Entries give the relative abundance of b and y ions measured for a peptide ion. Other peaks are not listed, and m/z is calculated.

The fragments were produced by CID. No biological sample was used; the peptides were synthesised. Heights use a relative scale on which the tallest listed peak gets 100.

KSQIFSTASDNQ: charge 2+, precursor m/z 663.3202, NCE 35
-----
(216.134,3) [b2]
(261.119,11) [y2]
(344.193,7) [b3]
(376.146,12) [y3]
(457.277,54) [b4]
(463.178,41) [y4]
(475.751,4) [b9 2+]
(533.264,3) [b10 2+]
(534.215,27) [y5]
(590.286,27) [b11 2+]
(604.345,100) [b5]
(635.263,30) [y6]
(691.377,36) [b6]
(722.295,66) [y7]
(792.425,41) [b7]
(863.462,82) [b8]
(869.364,61) [y8]
(950.494,35) [b9]
(982.448,11) [y9]
(1065.521,33) [b10]
(1110.506,3) [y10]
(1179.564,49) [b11]
-----

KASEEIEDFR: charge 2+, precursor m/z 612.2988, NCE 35
-----
(175.119,3) [y1]
(200.139,1) [b2]
(287.171,1) [b3]
(322.187,96) [y2]
(416.214,1) [b4]
(437.214,4) [y3]
(545.257,2) [b5]
(548.251,2) [y9 2+]
(566.257,4) [y4]
(658.341,3) [b6]
(679.341,7) [y5]
(787.383,3) [b7]
(808.384,8) [y6]
(902.410,100) [b8]
(937.426,4) [y7]
(1024.458,18) [y8]
(1049.479,1) [b9]
(1095.495,20) [y9]
-----

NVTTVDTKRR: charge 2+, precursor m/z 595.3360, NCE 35
-----
(175.119,15) [y1]
(214.119,10) [b2]
(315.166,5) [b3]
(331.220,2) [y2]
(338.198,3) [y5 2+]
(387.733,3) [y6 2+]
(416.214,5) [b4]
(430.230,3) [b8 2+]
(438.257,8) [y7 2+]
(459.315,15) [y3]
(488.780,20) [y8 2+]
(508.280,8) [b9 2+]
(515.282,7) [b5]
(538.315,12) [y9 2+]
(560.363,100) [y4]
(630.309,12) [b6]
(675.390,8) [y5]
(774.458,5) [y6]
(859.452,3) [b8]
(875.506,3) [y7]
(976.553,5) [y8]
(1015.553,24) [b9]
-----

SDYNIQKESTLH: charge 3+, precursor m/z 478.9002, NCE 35
-----
(156.077,4) [y1]
(203.066,14) [b2]
(357.693,17) [y6 2+]
(366.130,3) [b3]
(370.208,3) [y3]
(421.722,6) [y7 2+]
(425.209,2) [b7 2+]
(457.241,9) [y4]
(489.730,3) [b8 2+]
(533.246,2) [b9 2+]
(535.285,14) [y9 2+]
(586.283,7) [y5]
(593.257,3) [b5]
(616.817,100) [y10 2+]
(640.312,2) [b11 2+]
(674.331,20) [y11 2+]
(714.378,2) [y6]
(721.315,2) [b6]
-----

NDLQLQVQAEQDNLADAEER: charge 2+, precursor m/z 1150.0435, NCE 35
-----
(343.161,6) [b3]
(433.204,13) [y3]
(471.220,9) [b4]
(504.241,41) [y4]
(580.763,2) [y10 2+]
(584.304,20) [b5]
(619.268,45) [y5]
(680.802,6) [y12 2+]
(690.305,51) [y6]
(712.362,14) [b6]
(794.366,30) [y14 2+]
(803.389,25) [y7]
(811.431,42) [b7]
(858.395,2) [y15 2+]
(914.937,3) [y16 2+]
(917.432,50) [y8]
(939.489,19) [b8]
(978.966,18) [y17 2+]
(1010.527,28) [b9]
(1032.459,52) [y9]
(1035.509,18) [y18 2+]
(1093.022,2) [y19 2+]
(1139.569,8) [b10]
(1160.518,31) [y10]
(1267.628,14) [b11]
(1289.560,71) [y11]
(1360.598,100) [y12]
(1382.655,18) [b12]
(1488.656,93) [y13]
(1496.698,9) [b13]
(1587.724,67) [y14]
(1609.782,27) [b14]
(1680.819,17) [b15]
(1715.783,33) [y15]
(1795.846,14) [b16]
(1828.867,21) [y16]
(1866.883,8) [b17]
(1956.926,2) [y17]
(1995.925,7) [b18]
-----

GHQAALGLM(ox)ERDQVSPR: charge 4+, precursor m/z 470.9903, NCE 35
-----
(195.088,1) [b2]
(233.114,2) [b5 2+]
(272.172,2) [y2]
(289.656,9) [b6 2+]
(318.167,6) [b7 2+]
(323.146,1) [b3]
(351.182,1) [y6 2+]
(359.204,13) [y3]
(374.709,35) [b8 2+]
(378.517,12) [y9 3+]
(394.183,4) [b4]
(416.212,22) [y10 3+]
(429.233,9) [y7 2+]
(432.544,1) [b12 3+]
(435.219,55) [y11 3+]
(448.226,21) [b9 2+]
(458.272,7) [y4]
(465.220,16) [b5]
(475.230,1) [b13 3+]
(493.754,19) [y8 2+]
(496.593,1) [y13 3+]
(508.253,13) [b14 3+]
(512.748,3) [b10 2+]
(537.263,3) [b15 3+]
(562.958,1) [y15 3+]
(567.272,100) [y9 2+]
(578.305,16) [b6]
(586.331,1) [y5]
(590.798,3) [b11 2+]
(623.814,17) [y10 2+]
(635.326,17) [b7]
(648.312,2) [b12 2+]
(652.325,62) [y11 2+]
(701.358,2) [y6]
(708.867,11) [y12 2+]
(712.341,13) [b13 2+]
(748.410,4) [b8]
(761.875,1) [b14 2+]
-----